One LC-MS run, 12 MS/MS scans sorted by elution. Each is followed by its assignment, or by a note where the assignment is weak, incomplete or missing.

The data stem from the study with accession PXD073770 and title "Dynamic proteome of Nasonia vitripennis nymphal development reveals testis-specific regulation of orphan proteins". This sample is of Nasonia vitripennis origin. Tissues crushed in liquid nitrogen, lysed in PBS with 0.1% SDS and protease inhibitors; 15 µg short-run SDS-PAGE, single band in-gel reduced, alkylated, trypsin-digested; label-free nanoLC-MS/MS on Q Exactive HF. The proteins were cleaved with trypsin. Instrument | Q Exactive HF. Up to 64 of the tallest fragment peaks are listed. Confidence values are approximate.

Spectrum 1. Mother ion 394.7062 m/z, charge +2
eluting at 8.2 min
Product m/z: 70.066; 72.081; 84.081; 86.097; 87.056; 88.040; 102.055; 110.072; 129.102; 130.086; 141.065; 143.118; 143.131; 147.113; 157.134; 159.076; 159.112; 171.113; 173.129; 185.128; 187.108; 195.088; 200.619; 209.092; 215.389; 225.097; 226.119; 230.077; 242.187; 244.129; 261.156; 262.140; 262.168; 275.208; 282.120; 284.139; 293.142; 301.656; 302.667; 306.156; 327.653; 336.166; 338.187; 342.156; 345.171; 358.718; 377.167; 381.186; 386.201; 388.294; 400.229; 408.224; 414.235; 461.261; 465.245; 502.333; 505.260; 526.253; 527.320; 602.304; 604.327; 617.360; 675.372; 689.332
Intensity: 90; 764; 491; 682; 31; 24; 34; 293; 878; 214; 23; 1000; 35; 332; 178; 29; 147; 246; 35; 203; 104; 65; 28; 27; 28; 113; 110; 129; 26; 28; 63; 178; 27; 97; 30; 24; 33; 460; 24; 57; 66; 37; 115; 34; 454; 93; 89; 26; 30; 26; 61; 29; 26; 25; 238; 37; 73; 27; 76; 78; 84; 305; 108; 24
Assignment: VSHGFNK, firm
Mods: none
Calculated monoisotopic mass: 787.3977 Da
Protein match: Uncharacterized protein (A0A7M7LJU2)
Peak labels:
72.08 → V immonium
84.08 → K-NH3 immonium
87.06 → N immonium
110.07 → H immonium
129.10 → y1-H2O
130.09 → y1-NH3
147.11 → y1
159.11 → a2
187.11 → b2
244.13 → y2-NH3
261.16 → y2
282.12 → int SHG
293.14 → y5-NH3^2
301.66 → y5^2
306.16 → b3-H2O
336.17 → y6-H2O^2
342.16 → int HGF
345.17 → y6^2
381.19 → b4
408.22 → y3
465.25 → y4
602.30 → y5
689.33 → y6

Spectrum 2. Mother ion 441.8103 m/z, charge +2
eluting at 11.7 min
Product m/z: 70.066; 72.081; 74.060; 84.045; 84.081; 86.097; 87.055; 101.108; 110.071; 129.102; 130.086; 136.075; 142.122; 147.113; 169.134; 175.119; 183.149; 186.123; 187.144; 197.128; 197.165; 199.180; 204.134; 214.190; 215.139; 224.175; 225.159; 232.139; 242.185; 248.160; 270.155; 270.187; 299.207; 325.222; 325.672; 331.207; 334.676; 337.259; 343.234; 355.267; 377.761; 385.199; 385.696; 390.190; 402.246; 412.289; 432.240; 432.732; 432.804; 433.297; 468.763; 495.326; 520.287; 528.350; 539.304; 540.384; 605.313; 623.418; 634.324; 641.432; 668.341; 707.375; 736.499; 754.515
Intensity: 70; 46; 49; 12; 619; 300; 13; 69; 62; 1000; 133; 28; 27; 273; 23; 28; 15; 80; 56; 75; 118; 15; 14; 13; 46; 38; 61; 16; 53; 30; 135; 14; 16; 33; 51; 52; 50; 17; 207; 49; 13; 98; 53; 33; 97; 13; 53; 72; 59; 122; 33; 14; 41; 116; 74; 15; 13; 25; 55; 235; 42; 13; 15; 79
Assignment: KLIGKPVK, firm
Mods: none
Calculated monoisotopic mass: 881.6062 Da
Peak labels:
70.07 → P immonium
72.08 → V immonium
84.08 → K-NH3 immonium
86.10 → L/I immonium
101.11 → a1
129.10 → y1-H2O
130.09 → y1-NH3
147.11 → y1
214.19 → a2
224.18 → b2-H2O
225.16 → b2-NH3
242.19 → b2
299.21 → int IGK
325.22 → y3-H2O
337.26 → b3-H2O
343.23 → y3
355.27 → b3
377.76 → y7^2
412.29 → b4
432.80 → prec-H2O^2
433.30 → prec-NH3^2
528.35 → y5
540.38 → b5
641.43 → y6
736.50 → b7
754.52 → y7
Probable co-eluting peptide: LTEHAVGR (2+, m/z 441.74): y1 175.12, b2 215.14, y2 232.14, y3 331.21, y4 402.25, y5 539.30, y6 668.34

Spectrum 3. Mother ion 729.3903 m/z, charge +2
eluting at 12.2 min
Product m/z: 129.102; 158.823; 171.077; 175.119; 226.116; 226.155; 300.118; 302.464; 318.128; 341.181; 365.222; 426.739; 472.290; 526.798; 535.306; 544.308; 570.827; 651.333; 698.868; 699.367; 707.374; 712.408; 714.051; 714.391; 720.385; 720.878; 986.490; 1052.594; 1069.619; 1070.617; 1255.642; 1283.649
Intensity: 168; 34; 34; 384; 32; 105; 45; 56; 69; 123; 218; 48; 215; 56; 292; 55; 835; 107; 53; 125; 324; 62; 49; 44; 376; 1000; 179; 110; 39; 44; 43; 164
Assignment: STEAPKDTRPTVR, good
Mods: none
Calculated monoisotopic mass: 1456.7634 Da
Protein match: NADH dehydrogenase [ubiquinone] iron-sulfur protein 3, mitochondrial (100121574, A0A7M6UP25)
Peak labels:
171.08 → b2-H2O
175.12 → y1
226.16 → int PK
300.12 → b3-H2O
318.13 → b3
341.18 → int PKD
365.22 → y6^2
472.29 → y4
526.80 → y9-NH3^2
535.31 → y9^2
570.83 → y10^2
712.41 → y6-NH3
720.39 → prec-H2O^2
720.88 → prec-NH3^2
986.49 → b9
1052.59 → y9-NH3
1069.62 → y9
1070.62 → y9 isotope
1283.65 → b12

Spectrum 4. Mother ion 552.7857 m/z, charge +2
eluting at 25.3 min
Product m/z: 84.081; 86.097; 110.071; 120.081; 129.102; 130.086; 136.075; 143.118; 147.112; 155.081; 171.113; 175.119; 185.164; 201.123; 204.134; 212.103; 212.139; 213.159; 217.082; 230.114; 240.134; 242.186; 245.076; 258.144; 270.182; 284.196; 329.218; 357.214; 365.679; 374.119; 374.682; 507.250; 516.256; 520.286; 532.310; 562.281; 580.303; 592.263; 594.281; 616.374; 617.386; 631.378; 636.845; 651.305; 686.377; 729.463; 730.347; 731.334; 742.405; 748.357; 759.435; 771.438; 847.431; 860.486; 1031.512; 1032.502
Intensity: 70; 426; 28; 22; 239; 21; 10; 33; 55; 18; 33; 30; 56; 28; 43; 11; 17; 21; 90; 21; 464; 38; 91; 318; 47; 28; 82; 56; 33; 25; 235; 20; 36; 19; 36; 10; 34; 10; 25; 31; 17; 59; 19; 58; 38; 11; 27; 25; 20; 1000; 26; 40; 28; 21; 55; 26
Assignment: GSLVPGSGTSSR, firm
Mods: none
Calculated monoisotopic mass: 1103.5571 Da
Peak labels:
86.10 → L/I immonium
155.08 → int PG
175.12 → y1
185.16 → int LV-CO
201.12 → int SL
213.16 → int LV
240.13 → b3-H2O
258.14 → b3
329.22 → a4
357.21 → b4
365.68 → y8-H2O^2
374.68 → y8^2
507.25 → y5
580.30 → b7-H2O
594.28 → y6
651.31 → y7
730.35 → y8-H2O
731.33 → y8-NH3
748.36 → y8
847.43 → y9

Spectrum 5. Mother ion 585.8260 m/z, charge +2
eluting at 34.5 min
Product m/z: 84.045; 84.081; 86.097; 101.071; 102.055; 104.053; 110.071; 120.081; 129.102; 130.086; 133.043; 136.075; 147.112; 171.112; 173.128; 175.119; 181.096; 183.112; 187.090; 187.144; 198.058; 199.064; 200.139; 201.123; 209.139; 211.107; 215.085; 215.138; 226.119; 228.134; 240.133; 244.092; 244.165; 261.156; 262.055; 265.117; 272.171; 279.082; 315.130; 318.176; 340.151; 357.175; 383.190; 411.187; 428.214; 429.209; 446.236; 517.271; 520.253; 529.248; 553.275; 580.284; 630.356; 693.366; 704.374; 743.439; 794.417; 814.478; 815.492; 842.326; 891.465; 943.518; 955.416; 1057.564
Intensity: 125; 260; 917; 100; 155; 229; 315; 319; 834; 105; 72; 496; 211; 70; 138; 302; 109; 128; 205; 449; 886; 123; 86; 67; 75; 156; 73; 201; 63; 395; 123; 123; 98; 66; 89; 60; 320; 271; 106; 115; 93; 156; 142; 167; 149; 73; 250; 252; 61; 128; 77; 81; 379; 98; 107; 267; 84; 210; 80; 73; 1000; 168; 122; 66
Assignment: LNEAIIAQGNK, firm
Mods: none
Calculated monoisotopic mass: 1169.6404 Da
Protein match: Bifunctional glutamate/proline--tRNA ligase (A0A7M7QFY7)
Peak labels:
84.05 → E-H2O immonium
84.08 → K-NH3 immonium
86.10 → L/I immonium
101.07 → Q immonium
102.06 → E immonium
129.10 → y1-H2O
130.09 → y1-NH3
147.11 → y1
200.14 → a2
211.11 → b2-NH3
228.13 → b2
261.16 → y2
315.13 → int NEA
318.18 → y3
340.15 → b3-NH3
357.18 → b3
411.19 → b4-NH3
428.21 → b4
429.21 → y4-NH3
446.24 → y4
517.27 → y5
630.36 → y6
743.44 → y7
814.48 → y8
943.52 → y9
1057.56 → y10

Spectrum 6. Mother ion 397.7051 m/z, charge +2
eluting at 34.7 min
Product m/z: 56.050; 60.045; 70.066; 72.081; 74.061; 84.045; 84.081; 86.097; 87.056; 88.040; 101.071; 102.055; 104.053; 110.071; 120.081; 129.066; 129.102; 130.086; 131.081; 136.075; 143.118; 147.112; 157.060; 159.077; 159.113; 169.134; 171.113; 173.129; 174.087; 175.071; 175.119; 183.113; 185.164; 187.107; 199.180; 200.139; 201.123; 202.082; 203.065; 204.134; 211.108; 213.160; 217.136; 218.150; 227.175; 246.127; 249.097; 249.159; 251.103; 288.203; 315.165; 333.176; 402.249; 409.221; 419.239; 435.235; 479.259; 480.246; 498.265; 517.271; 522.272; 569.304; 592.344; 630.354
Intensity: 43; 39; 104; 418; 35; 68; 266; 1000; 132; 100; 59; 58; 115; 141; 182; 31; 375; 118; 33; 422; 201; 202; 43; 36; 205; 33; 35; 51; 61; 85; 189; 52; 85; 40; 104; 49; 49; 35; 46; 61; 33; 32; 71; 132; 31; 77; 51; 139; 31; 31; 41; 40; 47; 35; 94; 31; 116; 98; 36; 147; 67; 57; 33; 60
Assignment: NSLFDAK, firm
Mods: none
Calculated monoisotopic mass: 793.3970 Da
Protein match: Neuroendocrine convertase 2 (A0A7M7Q560)
Peak labels:
60.05 → S immonium
84.08 → K-NH3 immonium
86.10 → L/I immonium
87.06 → a1
88.04 → D immonium
120.08 → F immonium
129.10 → y1-H2O
130.09 → y1-NH3
147.11 → y1
174.09 → a2
200.14 → y2-H2O
201.12 → y2-NH3
202.08 → b2
218.15 → y2
315.17 → b3
333.18 → y3
480.25 → y4

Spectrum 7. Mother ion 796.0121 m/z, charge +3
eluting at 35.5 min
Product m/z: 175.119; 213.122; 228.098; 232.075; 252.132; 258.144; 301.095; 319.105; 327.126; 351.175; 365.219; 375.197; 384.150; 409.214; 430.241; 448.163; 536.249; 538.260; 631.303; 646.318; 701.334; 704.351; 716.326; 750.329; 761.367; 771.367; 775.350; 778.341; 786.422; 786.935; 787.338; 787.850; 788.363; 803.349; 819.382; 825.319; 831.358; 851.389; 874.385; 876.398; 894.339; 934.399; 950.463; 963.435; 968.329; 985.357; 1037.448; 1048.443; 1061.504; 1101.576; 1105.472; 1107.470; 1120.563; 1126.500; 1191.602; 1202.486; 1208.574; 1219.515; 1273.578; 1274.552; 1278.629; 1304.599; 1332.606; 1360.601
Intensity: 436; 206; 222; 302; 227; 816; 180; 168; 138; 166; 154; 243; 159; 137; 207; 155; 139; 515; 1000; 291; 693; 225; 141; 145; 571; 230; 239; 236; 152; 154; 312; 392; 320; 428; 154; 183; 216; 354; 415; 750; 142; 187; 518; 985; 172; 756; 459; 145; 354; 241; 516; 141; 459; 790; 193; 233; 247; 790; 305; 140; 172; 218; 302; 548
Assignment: NHVANC(+57.02)EC(+57.02)PPGLYAGDPNDASK, good
Mods: carbamidomethylation on C6 and carbamidomethylation on C8
Calculated monoisotopic mass: 2385.0114 Da
Protein match: Dumpy (A0A7M7QVF9)
Peak labels:
252.13 → int PPG
327.13 → int DPN
351.18 → b3
365.22 → int PPGL
384.15 → int GDPN
536.25 → b5
631.30 → y6
701.33 → y14^2
803.35 → y8
825.32 → b7
874.39 → y9
968.33 → b8-NH3
985.36 → b8
1037.45 → y10
1304.60 → y13

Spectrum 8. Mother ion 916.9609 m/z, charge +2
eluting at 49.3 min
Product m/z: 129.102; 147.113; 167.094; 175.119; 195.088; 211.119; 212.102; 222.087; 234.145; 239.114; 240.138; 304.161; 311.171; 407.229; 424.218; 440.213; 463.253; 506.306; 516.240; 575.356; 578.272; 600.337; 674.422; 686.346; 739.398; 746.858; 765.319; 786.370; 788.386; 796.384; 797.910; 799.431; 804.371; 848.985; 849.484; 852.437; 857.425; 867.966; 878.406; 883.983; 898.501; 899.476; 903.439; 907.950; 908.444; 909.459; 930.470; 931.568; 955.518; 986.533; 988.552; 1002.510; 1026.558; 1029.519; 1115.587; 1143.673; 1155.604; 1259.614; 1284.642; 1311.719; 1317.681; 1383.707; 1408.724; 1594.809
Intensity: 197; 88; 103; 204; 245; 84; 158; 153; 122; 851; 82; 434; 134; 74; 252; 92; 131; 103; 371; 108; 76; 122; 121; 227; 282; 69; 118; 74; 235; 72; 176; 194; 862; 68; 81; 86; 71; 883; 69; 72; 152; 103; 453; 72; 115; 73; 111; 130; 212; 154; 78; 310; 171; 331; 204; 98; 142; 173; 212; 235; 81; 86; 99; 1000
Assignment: THPNVEEAGVIGIPDER, firm
Mods: none
Calculated monoisotopic mass: 1831.9064 Da
Protein match: Luciferin 4-monooxygenase (A0A7M7IRQ6)
Peak labels:
175.12 → y1
211.12 → a2
239.11 → b2
304.16 → y2
311.17 → int PNV
440.21 → int PNVE
516.24 → y4
686.35 → y6
797.91 → y15^2
799.43 → y7
857.43 → y16-H2O^2
878.41 → b8
898.50 → y8
907.95 → prec-H2O^2
908.44 → prec-NH3^2
955.52 → y9
1026.56 → y10
1155.60 → y11
1284.64 → y12
1317.68 → b13
1383.71 → y13
1594.81 → y15

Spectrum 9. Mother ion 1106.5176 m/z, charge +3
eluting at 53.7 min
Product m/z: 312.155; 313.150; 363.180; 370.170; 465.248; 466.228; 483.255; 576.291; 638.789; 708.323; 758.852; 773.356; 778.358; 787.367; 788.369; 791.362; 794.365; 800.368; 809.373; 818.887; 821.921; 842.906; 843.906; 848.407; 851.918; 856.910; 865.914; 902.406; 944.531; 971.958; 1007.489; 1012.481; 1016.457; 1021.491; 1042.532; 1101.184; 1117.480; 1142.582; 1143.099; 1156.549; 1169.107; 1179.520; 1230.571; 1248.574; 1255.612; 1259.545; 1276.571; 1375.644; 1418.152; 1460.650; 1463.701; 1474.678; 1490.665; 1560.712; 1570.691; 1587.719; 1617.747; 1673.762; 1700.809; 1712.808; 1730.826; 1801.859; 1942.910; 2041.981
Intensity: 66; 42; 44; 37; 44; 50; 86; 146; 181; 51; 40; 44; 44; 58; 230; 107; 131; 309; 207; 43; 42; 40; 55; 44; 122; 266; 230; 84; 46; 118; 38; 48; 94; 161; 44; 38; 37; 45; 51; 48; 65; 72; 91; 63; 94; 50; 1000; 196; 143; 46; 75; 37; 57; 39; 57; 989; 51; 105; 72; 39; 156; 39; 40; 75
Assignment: IGPSQPSQHSHVC(+57.02)TTLPDVPYNNPDNVMGR, firm
Mods: carbamidomethylation on C13
Calculated monoisotopic mass: 3316.5353 Da
Peak labels:
312.16 → int PDV
313.15 → int PSQ
363.18 → y3
370.17 → int GPSQ
465.25 → b5-H2O
466.23 → b5-NH3
483.26 → b5
576.29 → y5
638.79 → y11^2
708.32 → b13^2
758.85 → b14^2
788.37 → y7
794.37 → y14^2
800.37 → b15-H2O^2
809.37 → b15^2
856.91 → b16-H2O^2
865.91 → b16^2
902.41 → y8
971.96 → b18^2
1012.48 → b19-H2O^2
1016.46 → y9
1021.49 → b19^2
1156.55 → b11
1179.52 → y10
1255.61 → b12
1259.55 → y11-NH3
1276.57 → y11
1375.64 → y12
1418.15 → y25^2
1490.67 → y13
1570.69 → y14-NH3
1587.72 → y14
1617.75 → b15
1700.81 → y15
1712.81 → b16-H2O
1730.83 → b16
1801.86 → y16
1942.91 → b18
2041.98 → b19

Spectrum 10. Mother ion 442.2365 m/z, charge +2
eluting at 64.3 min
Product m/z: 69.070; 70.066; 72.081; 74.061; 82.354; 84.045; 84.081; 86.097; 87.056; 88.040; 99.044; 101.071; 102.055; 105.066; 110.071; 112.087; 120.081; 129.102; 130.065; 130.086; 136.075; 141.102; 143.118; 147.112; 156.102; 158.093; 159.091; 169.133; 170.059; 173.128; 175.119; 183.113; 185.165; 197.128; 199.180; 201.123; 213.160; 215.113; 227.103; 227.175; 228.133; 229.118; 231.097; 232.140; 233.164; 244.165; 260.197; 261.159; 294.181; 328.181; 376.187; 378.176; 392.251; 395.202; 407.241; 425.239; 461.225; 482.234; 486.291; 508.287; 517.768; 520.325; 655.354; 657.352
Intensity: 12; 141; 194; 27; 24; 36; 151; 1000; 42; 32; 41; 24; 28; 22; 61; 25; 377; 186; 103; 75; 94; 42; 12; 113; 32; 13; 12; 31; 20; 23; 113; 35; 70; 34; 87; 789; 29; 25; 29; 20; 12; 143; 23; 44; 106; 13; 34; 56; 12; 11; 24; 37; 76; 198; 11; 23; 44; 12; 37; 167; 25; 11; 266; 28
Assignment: DLFLYGR, tentative or DIFLYGR, tentative
Peak labels for the first candidate:
86.10 → L/I immonium
88.04 → a1
112.09 → R-NH3 immonium
120.08 → F immonium
136.08 → Y immonium
158.09 → y1-NH3
175.12 → y1
201.12 → a2
215.11 → y2-NH3
229.12 → b2
232.14 → y2
233.16 → int LF-CO
261.16 → int LF
328.18 → y5^2
376.19 → b3
378.18 → y3-NH3
395.20 → y3
508.29 → y4
655.35 → y5

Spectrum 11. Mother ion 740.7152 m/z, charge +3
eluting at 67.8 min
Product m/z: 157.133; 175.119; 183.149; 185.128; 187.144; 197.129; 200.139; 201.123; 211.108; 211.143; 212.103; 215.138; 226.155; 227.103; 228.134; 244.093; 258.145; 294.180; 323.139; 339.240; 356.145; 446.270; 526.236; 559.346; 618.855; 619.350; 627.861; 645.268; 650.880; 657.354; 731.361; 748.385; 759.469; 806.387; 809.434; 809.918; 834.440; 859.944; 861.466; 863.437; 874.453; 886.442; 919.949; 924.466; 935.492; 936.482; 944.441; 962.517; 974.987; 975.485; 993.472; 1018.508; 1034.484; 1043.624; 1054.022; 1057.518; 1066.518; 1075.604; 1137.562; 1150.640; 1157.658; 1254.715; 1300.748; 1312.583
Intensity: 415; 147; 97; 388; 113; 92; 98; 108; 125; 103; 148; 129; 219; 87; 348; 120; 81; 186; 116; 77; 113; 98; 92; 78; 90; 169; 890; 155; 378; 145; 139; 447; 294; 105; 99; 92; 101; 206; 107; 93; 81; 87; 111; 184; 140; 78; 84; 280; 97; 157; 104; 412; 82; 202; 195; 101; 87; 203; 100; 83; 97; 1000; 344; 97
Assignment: LASTETSDDPKITLPEEVFK, firm
Mods: none
Calculated monoisotopic mass: 2219.1209 Da
Protein match: Dipeptidyl peptidase 3 (100117644, A0A7M7H393)
Peak labels:
157.13 → a2
185.13 → b2
197.13 → y3^2
294.18 → y2
339.24 → int PKI
356.15 → int PEE
650.88 → y11^2
731.36 → y6-NH3
748.39 → y6
859.94 → y15^2
861.47 → y7
924.47 → y16^2
962.52 → y8
974.99 → y17^2
975.49 → y17^2 isotope
1018.51 → y18^2
1054.02 → y19^2
1075.60 → y9
1300.75 → y11

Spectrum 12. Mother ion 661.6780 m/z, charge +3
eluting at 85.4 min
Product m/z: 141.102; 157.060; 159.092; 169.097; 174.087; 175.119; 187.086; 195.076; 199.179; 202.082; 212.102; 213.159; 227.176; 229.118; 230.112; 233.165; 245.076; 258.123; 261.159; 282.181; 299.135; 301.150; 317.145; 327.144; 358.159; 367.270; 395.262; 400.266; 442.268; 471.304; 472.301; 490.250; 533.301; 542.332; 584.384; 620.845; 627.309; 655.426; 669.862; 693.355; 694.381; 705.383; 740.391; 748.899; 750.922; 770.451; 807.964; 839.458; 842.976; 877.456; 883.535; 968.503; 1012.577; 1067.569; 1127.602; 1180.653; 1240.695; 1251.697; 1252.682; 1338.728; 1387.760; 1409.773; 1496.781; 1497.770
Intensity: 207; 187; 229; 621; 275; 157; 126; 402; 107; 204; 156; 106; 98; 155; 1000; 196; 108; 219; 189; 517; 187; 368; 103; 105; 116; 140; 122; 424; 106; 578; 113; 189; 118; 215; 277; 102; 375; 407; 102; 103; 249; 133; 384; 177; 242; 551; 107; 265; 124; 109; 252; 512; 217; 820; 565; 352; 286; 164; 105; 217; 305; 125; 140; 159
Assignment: TQAWSASAIVEVLHDLDK, firm
Mods: none
Calculated monoisotopic mass: 1982.0109 Da
Peak labels:
159.09 → W immonium
212.10 → b2-H2O
230.11 → b2
301.15 → b3
317.15 → int SASA
490.25 → y4
627.31 → y5
669.86 → y12^2
705.38 → y13^2
740.39 → y6
748.90 → y14^2
839.46 → y7
877.46 → y16^2
968.50 → y8
1067.57 → y9
1180.65 → y10
1251.70 → y11
1338.73 → y12
1409.77 → y13
1496.78 → y14
Probable co-eluting peptide: NSPAIIFIDELDAIAPKR (3+, m/z 661.70): y1 175.12, b2 202.08, b3 299.14, y3 400.27, y4 471.30, y5 584.38, y6 655.43, y7 770.45, y8 883.54, y9 1012.58, y10 1127.60, y12 1387.76